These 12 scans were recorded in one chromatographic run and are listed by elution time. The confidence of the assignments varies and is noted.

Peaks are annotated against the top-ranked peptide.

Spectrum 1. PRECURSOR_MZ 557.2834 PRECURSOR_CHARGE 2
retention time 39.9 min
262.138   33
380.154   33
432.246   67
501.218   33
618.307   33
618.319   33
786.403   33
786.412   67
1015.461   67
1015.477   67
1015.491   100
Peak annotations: y2 at 262.138, y4 at 432.246, y6 at 618.307, y8 at 786.403
Top candidate: VNGGPAGEGLDK
Confidence in the match: 90%
Theoretical neutral mass: 1112.5462 Da | Precursor mass error: +5.4 ppm | Matched intensity: 29% | Bond coverage: 4 of 11 | Species: Chlamydomonas reinhardtii | Observed mass: 1112.552 Da

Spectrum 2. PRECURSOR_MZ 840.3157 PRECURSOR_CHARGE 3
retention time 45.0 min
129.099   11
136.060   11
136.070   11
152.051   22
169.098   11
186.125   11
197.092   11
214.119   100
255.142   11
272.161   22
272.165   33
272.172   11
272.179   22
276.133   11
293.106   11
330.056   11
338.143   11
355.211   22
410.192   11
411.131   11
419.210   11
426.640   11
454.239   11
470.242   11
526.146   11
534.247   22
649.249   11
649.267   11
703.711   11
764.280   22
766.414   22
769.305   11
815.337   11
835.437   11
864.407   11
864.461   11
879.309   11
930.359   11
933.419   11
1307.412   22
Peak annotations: y2 at 272.172, y3 at 419.210, y5 at 649.267, y6 at 764.280, y7 at 879.309, b2 at 214.119, b9 at 864.407, y2-NH3 at 255.142, y3-CH4SO at 355.211, y11-H3PO4 at 1307.412, b2-NH3 at 197.092, b9-H3PO4 at 766.414, b10-H2O at 933.419, a2 at 186.125
Top candidate: VNVGKS[Phospho]AGASYES[Phospho]DDDDDDM[Oxidation]PR
Confidence in the match: 55%
Runners-up: VNVGKS[Phospho]AGAS[Phospho]YESDDDDDDM[Oxidation]PR - 25%; VNVGKS[Phospho]AGASY[Phospho]ESDDDDDDM[Oxidation]PR - 10%; other - 10%
The fragments leave the site open.
Species: Chlamydomonas reinhardtii | Observed mass: 2517.925 Da

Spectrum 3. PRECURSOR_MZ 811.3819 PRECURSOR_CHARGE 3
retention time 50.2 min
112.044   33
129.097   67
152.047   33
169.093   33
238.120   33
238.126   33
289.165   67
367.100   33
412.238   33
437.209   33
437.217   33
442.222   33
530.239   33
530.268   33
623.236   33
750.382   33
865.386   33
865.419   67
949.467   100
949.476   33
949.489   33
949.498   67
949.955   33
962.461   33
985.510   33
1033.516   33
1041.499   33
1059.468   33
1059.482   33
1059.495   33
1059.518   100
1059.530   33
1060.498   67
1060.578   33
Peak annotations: y3 at 289.165, y5 2+ at 238.120, y9 at 865.386, y11 at 1059.482, y11 2+ at 530.239, y19 2+ at 865.419, y21 2+ at 949.467, y23 2+ at 1033.516, b3 at 367.100, y11-H2O at 1041.499, b5-H3PO4 at 437.217
Top candidate: AQS[Phospho]PAPAASNGAAAKPPGFGEADGGR
Confidence in the match: 90%
Theoretical neutral mass: 2431.0918 Da | Precursor mass error: +13.2 ppm | Matched intensity: 35% | Bond coverage: 7 of 25 | Species: Chlamydomonas reinhardtii | Observed mass: 2431.124 Da

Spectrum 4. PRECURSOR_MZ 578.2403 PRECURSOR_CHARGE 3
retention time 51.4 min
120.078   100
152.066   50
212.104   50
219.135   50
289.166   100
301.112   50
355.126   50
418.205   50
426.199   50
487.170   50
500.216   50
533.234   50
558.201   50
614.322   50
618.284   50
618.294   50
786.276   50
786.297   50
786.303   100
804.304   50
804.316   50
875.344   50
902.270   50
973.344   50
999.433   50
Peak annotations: y3 at 289.166, y4 at 418.205, y5 at 533.234, y9 at 973.344, y9 2+ at 487.170, y11 2+ at 558.201, b3 at 301.112, b6 at 618.284, y8-H3PO4 at 804.316, y9-H3PO4 at 875.344, b4-NH3 at 355.126
Top candidate: ANDAFVAAAS[Phospho]SDDEGGR
Confidence in the match: 45%
Runners-up: ANDAFVAAASS[Phospho]DDEGGR - 45%
The fragments leave the site open.
Species: Chlamydomonas reinhardtii | Observed mass: 1731.699 Da

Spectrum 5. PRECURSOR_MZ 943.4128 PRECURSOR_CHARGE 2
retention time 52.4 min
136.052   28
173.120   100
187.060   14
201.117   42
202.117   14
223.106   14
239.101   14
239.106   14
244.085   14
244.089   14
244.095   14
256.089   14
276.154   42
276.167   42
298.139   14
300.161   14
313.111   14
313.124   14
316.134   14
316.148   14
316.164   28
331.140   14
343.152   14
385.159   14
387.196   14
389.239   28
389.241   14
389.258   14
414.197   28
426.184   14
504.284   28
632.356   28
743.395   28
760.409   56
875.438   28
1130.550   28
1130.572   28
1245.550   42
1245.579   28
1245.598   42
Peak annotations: y2 at 276.167, y3 at 389.258, y4 at 504.284, y5 at 632.356, y6 at 760.409, y7 at 875.438, b3 at 316.148, b4 at 387.196, y11-H3PO4 at 1245.550, b3-H2O at 298.139, int. DAG at 244.095, int. IDA at 300.161
Top candidate: SIDAGVDAS[Phospho]DDQQDITR
Confidence in the match: 90%
Theoretical neutral mass: 1884.7738 Da | Precursor mass error: +19.7 ppm | Matched intensity: 31% | Bond coverage: 8 of 16 | Observed mass: 1884.811 Da

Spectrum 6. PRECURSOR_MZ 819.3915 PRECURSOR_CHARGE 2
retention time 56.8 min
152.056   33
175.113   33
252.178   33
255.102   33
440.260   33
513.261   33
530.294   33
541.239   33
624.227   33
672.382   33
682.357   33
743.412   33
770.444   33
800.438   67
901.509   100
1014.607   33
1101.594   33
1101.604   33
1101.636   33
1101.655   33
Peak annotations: y6 at 530.294, y8 at 672.382, y9 at 743.412, y10 at 800.438, y13 at 1101.604
Top candidate: S[Phospho]PSNASLTGAAAGGLGAR
Confidence in the match: 75%
Runners-up: SPS[Phospho]NASLTGAAAGGLGAR - 10%
The fragments leave the site open.
Species: Chlamydomonas reinhardtii | Observed mass: 1636.768 Da

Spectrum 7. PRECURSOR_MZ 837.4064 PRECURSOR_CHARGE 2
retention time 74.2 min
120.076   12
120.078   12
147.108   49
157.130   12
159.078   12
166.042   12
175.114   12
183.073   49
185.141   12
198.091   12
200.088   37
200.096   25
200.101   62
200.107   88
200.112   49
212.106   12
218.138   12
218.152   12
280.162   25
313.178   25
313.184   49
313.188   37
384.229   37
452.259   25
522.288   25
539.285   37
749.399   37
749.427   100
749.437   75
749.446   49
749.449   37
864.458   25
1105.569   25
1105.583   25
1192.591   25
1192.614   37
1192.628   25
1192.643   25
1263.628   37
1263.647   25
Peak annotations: y2 at 218.152, y4 at 452.259, y5 at 539.285, y7 at 749.427, y8 at 864.458, b2 at 200.101, b3 at 313.188, b4 at 384.229, y11-H3PO4 at 1105.569, y12-H3PO4 at 1192.591, y13-H3PO4 at 1263.628, b2-NH3 at 183.073
Top candidate: AQLASAS[Phospho]TDPLSSFAK
Confidence in the match: 65%
Runners-up: AQLAS[Phospho]ASTDPLSSFAK - 20%; AQLASAST[Phospho]DPLSSFAK - 10%
The fragments leave the site open.
Species: Chlamydomonas reinhardtii | Observed mass: 1672.798 Da

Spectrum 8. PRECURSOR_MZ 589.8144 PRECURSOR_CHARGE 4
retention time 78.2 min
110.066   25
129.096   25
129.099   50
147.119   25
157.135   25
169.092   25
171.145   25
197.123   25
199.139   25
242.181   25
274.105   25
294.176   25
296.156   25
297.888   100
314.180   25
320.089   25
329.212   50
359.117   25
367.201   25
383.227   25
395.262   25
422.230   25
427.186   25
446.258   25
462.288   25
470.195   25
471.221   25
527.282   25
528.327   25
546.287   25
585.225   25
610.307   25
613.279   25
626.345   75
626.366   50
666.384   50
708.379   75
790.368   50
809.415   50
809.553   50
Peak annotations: y4 at 446.258, y7 at 790.368, y13 2+ at 708.379, y15 2+ at 809.415, b3 at 329.212, b6 at 626.345, int. SDA at 274.105
Top candidate: TKVPAEISDALEAIKDNDEAVK
Confidence in the match: 90%
Theoretical neutral mass: 2355.2169 Da | Precursor mass error: +4.9 ppm | Matched intensity: 26% | Bond coverage: 6 of 21 | Species: Chlamydomonas reinhardtii | Observed mass: 2355.228 Da

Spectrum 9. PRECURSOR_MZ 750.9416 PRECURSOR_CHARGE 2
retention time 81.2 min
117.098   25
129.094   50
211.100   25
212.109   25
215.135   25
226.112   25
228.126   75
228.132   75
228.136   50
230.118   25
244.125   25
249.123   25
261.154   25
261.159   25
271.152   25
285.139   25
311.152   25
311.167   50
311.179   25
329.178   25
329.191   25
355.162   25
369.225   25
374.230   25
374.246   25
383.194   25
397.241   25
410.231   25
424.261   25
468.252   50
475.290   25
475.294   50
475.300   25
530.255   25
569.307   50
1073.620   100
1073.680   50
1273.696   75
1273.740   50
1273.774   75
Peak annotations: y2 at 261.154, y3 at 374.246, y4 at 475.290, y10 at 1073.620, y12 at 1273.740, b2 at 228.136, b3 at 329.178, y2-NH3 at 244.125, b3-H2O at 311.167
Top candidate: VQTVLDAVSITLNK
Confidence in the match: 90%
Theoretical neutral mass: 1499.8559 Da | Precursor mass error: +8.5 ppm | Matched intensity: 25% | Bond coverage: 6 of 13 | Species: Chlamydomonas reinhardtii | Observed mass: 1499.869 Da

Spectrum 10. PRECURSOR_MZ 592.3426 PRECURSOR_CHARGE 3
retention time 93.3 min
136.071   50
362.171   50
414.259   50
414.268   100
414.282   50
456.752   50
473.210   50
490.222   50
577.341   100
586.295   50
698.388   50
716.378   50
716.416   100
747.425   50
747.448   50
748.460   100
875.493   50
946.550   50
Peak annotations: y4 at 414.268, y5 at 577.341, y7 at 747.448, y8 at 875.493, y9 at 946.550, b4 at 490.222, b4-NH3 at 473.210, b5-NH3 at 586.295, b6-H2O at 698.388, int. FVD at 362.171
Top candidate: QFVDILLAQGIYPGIK
Confidence in the match: 90%
Theoretical neutral mass: 1774.0029 Da | Precursor mass error: +1.7 ppm | Matched intensity: 55% | Bond coverage: 6 of 15 | Species: Chlamydomonas reinhardtii | Observed mass: 1774.006 Da

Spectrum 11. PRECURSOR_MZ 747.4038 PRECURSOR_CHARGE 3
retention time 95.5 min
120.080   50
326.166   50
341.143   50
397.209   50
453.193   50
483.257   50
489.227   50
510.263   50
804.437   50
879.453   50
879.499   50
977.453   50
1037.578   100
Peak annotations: y3 at 453.193, y9 at 977.453, y9 2+ at 489.227, b11 at 1037.578, y9-H3PO4 at 879.453, b4-NH3 at 341.143, b6-H2O at 510.263, int. PLDA at 397.209
Top candidate: QSAAAVLPLDAILPAAVADT[Phospho]PR
Confidence in the match: 60%
Runners-up: other - 40%
Observed mass: 2239.190 Da

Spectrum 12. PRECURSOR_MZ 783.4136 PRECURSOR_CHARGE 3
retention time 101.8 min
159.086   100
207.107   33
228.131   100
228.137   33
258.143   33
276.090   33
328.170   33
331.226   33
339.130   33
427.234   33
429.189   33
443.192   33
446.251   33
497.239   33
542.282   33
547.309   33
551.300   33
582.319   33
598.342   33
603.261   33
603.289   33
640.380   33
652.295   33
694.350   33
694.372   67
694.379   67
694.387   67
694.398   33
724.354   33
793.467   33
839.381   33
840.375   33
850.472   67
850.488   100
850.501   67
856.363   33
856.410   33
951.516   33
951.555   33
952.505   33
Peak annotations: y5 at 547.309, y6 at 694.379, y8 at 850.472, y9 at 951.516, b2 at 228.137, b5 at 542.282, b9 at 856.410, b8-NH3 at 724.354, b9-NH3 at 839.381, int. NWGA at 429.189
Top candidate: INWGAAGADIVIESTGVFTDIAK
Confidence in the match: 90%
Theoretical neutral mass: 2347.2060 Da | Precursor mass error: +5.5 ppm | Matched intensity: 24% | Bond coverage: 7 of 22 | Observed mass: 2347.219 Da

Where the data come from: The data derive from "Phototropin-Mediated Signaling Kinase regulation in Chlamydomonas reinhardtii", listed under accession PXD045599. Sample organism: Chlamydomonas reinhardtii. Phosphoproteomics of Chlamydomonas reinhardtii wild type and phototropin mutant cells to find kinases in the phototropin signaling pathway. Cells were dark acclimated and then exposed to blue light. Digestion: trypsin. Tandem mass spectra were obtained on TripleTOF 5600.